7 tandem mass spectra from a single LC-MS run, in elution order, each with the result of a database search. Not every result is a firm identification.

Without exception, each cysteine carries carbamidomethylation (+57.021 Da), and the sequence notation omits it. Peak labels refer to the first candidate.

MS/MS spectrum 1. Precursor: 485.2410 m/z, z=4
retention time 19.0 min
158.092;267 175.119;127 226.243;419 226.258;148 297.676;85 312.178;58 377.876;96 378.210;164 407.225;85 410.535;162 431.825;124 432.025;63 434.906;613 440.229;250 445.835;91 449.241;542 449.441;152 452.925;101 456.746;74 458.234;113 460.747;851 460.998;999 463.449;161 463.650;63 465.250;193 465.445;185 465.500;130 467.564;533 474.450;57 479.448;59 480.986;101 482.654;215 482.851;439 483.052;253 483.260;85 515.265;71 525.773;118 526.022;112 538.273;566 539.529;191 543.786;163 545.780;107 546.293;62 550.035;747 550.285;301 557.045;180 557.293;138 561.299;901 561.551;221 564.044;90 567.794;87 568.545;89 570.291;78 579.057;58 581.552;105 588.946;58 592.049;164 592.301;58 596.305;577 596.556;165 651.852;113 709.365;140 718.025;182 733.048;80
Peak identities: 175.119 [y1 +R] | 312.178 [y2 +H] | 538.273 [y4 +PE] | 410.535 [y9+++] | 709.365 [b6] | 407.225 [b10+++] | 467.564 [b11+++ +T[+79.9663]] | 158.092 [y1-NH3] | 651.852 [b11-H3PO4++] | 460.747 [parent-H3PO4++++] | 480.986 [parent-NH3++++] | 460.998 [parent-H3PO4++++ 13C]
Top hit: RPQTPETRPRT[+79.9663]PEHR (medium, 75%); else RPQTPET[+79.9663]RPRTPEHR (very low, 5%); else RPQT[+79.9663]PETRPRTPEHR (very low, 5%)

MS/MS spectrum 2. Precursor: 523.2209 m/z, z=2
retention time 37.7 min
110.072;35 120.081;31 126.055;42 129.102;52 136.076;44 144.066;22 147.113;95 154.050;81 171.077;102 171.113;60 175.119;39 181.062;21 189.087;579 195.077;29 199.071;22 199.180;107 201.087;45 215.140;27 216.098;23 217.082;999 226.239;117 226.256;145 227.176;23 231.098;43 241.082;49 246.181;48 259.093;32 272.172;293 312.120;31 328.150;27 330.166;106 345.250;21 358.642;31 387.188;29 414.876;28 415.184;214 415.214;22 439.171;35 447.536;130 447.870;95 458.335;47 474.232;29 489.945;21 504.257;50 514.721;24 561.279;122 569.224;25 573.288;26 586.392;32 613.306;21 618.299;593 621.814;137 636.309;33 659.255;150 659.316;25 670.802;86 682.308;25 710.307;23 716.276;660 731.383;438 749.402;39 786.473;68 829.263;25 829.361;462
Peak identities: 175.119 [y1 +R] | 272.172 [y2 +P] | 439.171 [y3 +S[+79.9663]] | 659.255 [y5 +GY] | 716.276 [y6 +G] | 358.642 [y6++] | 829.361 [y7 +L] | 415.184 [y7++] | 217.082 [b2 +SE] | 330.166 [b3 +L] | 387.188 [b4 +G] | 504.257 [y4-H3PO4] | 561.279 [y5-H3PO4] | 618.299 [y6-H3PO4] | 731.383 [y7-H3PO4] | 199.071 [b2-H2O] | 189.087 [a2] | 474.232 [parent-H3PO4++] | 171.113 [internal LG] | 136.076 [imm(Y)]
Top hit: SELGGYS[+79.9663]PR (high, 99%)
Mods: phosphorylation on S7

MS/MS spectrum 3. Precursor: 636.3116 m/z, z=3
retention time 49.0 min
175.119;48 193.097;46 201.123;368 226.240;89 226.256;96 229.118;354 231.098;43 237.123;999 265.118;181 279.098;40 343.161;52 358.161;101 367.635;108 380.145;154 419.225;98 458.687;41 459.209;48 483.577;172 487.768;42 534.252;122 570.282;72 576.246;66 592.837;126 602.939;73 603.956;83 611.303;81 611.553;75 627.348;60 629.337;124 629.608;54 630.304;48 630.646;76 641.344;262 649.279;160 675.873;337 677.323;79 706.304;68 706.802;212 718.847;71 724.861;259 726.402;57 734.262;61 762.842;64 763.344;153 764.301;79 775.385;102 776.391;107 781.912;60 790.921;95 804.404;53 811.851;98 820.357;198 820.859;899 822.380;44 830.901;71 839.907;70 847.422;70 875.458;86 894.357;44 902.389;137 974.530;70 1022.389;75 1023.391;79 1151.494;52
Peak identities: 175.119 [y1 +R] | 677.323 [y5] | 776.391 [y6 +V] | 875.458 [y7 +V] | 974.530 [y8 +V] | 487.768 [y8++] | 592.837 [y10++ +PI] | 724.861 [y12++ +PS[+79.9663]] | 775.385 [y13++ +T] | 839.907 [y14++ +E] | 229.118 [b2 +VE] | 358.161 [b3 +E] | 459.209 [b4 +T] | 627.348 [y11-H3PO4++] | 675.873 [y12-H3PO4++] | 726.402 [y13-H3PO4++] | 790.921 [y14-H3PO4++] | 830.901 [y14-H2O++] | 201.123 [a2] | 630.304 [parent-H2O+++]
Top hit: VEETPS[+79.9663]PIVVVHNHNR (high, 99%)
Mods: phosphorylation on S6

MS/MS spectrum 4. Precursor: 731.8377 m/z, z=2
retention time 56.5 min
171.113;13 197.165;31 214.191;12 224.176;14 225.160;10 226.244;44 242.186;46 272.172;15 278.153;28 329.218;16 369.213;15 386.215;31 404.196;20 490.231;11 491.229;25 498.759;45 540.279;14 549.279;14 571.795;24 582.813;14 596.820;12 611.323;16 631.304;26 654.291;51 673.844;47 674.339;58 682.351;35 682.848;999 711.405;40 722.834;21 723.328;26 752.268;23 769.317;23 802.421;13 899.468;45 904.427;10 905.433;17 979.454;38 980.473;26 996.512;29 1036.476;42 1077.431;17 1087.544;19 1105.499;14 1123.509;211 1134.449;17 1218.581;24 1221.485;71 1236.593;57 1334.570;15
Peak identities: 278.153 [y2 +MK] | 752.268 [y6] | 1077.431 [y9 +PLD] | 1134.449 [y10 +G] | 1221.485 [y11 +S] | 1334.570 [y12 +I] | 242.186 [b2 +KI] | 329.218 [b3 +S] | 711.405 [b7] | 404.196 [y4-H3PO4] | 491.229 [y5-H3PO4] | 654.291 [y6-H3PO4] | 769.317 [y7-H3PO4] | 979.454 [y9-H3PO4] | 490.231 [y9-H3PO4++] | 1036.476 [y10-H3PO4] | 1123.509 [y11-H3PO4] | 1236.593 [y12-H3PO4] | 224.176 [b2-H2O] | 225.160 [b2-NH3] | 369.213 [b4-NH3] | 1087.544 [b11-H3PO4] | 1218.581 [b12-H3PO4] | 214.191 [a2] | 682.848 [parent-H3PO4++] | 722.834 [parent-H2O++] | 723.328 [parent-NH3++]
Top hit: KISGPLDYSGS[+79.9663]MK (medium, 70%); else KISGPLDYS[+79.9663]GSMK (very low, 25%)
Organism: Arabidopsis thaliana

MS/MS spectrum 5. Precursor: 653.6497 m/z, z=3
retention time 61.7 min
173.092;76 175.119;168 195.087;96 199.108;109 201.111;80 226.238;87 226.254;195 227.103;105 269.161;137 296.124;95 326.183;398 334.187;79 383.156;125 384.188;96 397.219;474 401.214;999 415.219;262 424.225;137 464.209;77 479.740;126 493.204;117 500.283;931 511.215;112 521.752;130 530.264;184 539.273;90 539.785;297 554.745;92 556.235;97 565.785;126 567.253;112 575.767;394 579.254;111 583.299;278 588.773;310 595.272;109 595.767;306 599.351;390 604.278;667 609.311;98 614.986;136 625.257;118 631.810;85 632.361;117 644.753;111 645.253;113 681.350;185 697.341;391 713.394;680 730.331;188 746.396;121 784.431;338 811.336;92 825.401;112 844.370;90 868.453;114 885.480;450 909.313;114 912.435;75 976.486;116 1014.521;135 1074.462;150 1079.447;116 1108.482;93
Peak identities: 175.119 [y1 +R] | 401.214 [y3 +PE] | 201.111 [y3++] | 500.283 [y4 +V] | 599.351 [y5 +V] | 713.394 [y6 +N] | 784.431 [y7 +A] | 885.480 [y8 +T] | 1014.521 [y9 +E] | 730.331 [b6] | 844.370 [b7 +N] | 1074.462 [b9 +TE] | 384.188 [y3-NH3] | 868.453 [y8-NH3] | 334.187 [b3-H3PO4] | 746.396 [b7-H3PO4] | 424.225 [b8-H3PO4++] | 464.209 [b8-H2O++] | 976.486 [b9-H3PO4] | 539.273 [b10-H3PO4++] | 579.254 [b10-H2O++] | 631.810 [b12-H3PO4++] | 681.350 [b13-H3PO4++] | 173.092 [internal TA] | 195.087 [internal HG] | 199.108 [internal PE-CO] | 227.103 [internal PE]
Top hit: T[+79.9663]LHGLQNTETANVVPER (high, 99%)
Mods: phosphorylation on T1

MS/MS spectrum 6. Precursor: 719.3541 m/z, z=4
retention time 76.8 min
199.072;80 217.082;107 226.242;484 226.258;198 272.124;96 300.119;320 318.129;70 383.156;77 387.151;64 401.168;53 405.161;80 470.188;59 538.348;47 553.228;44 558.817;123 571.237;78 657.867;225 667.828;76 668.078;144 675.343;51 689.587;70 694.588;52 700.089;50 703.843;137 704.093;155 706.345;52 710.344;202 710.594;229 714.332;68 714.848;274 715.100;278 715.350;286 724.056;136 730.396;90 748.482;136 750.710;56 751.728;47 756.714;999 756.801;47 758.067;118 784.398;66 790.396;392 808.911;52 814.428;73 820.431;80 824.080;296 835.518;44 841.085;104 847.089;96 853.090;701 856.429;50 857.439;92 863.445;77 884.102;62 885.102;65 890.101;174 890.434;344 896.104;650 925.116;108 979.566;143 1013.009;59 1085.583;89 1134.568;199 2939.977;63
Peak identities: 538.348 [y4] | 748.482 [y6 +PI] | 835.518 [y7 +S] | 979.566 [y9 +GS] | 558.817 [y10++ +H] | 657.867 [y12++ +PT] | 675.343 [y18+++] | 1134.568 [y20++ +PF] | 756.714 [y20+++] | 790.396 [y21+++ +T] | 824.080 [y22+++ +T] | 853.090 [y23+++ +S] | 896.104 [y24+++ +E] | 925.116 [y25+++ +S] | 318.129 [b3 +TSE] | 405.161 [b4 +S] | 1085.583 [y20-H3PO4++] | 300.119 [b3-H2O] | 387.151 [b4-H2O] | 714.848 [parent-H2O++++] | 715.100 [parent-NH3++++] | 199.072 [internal SE-H2O] | 217.082 [internal SE] | 272.124 [internal SSP] | 715.350 [parent-NH3++++ 13C]
Top hit: TSESTTPFSSRPTT[+79.9663]PTHGSSPIHLLR (low, 45%); else TSESTTPFSS[+79.9663]RPTTPTHGSSPIHLLR (very low, 25%); else TSESTTPFS[+79.9663]SRPTTPTHGSSPIHLLR (very low, 20%); else TSESTTPFSSRPT[+79.9663]TPTHGSSPIHLLR (very low, 10%)

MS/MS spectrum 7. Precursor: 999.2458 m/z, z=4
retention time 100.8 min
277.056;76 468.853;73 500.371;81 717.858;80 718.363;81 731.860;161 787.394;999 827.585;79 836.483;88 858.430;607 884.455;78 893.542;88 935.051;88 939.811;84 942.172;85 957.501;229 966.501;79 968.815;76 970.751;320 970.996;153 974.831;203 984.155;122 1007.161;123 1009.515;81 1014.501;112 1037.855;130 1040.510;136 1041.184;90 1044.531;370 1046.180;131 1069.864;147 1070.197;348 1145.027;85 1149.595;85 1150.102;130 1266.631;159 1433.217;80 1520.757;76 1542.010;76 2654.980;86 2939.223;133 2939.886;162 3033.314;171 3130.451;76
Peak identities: 787.394 [y7] | 858.430 [y8 +A] | 957.501 [y9 +V] | 1044.531 [y10 +S] | 1266.631 [y24++] | 731.860 [b13++] | 1149.595 [b21++] | 984.155 [b27+++] | 1046.180 [b29+++ +SV] | 1069.864 [b30+++ +A] | 1070.197 [b30+++ 13C] | 1150.102 [b21++ 13C]
Top hit: VSANHQAPVKDEWPSIEKPLAPSTS[+79.9663]SLSVAPAESEVR (very low, 20%); else VSANHQAPVKDEWPSIEKPLAPS[+79.9663]TSSLSVAPAESEVR (very low, 15%); else VSANHQAPVKDEWPSIEKPLAPSTSS[+79.9663]LSVAPAESEVR (very low, 15%); else VSANHQAPVKDEWPSIEKPLAPST[+79.9663]SSLSVAPAESEVR (very low, 10%)

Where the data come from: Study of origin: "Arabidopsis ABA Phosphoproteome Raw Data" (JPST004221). Taxonomy: Arabidopsis thaliana. Phosphopeptides enriched by HAMMOC (hydroxy acid-modified metal oxide chromatography); label-free quantification by data-dependent acquisition on a Q Exactive. Sample details: strain: Col-0; genotype: wild type; material: root; treatment: abscisic acid (ABA); dose: 50 µM; time: 0 min; extract: phosphopeptide enrichment (HAMMOC). Digest: trypsin. Mass spectrometer Q Exactive, fragmentation HCD.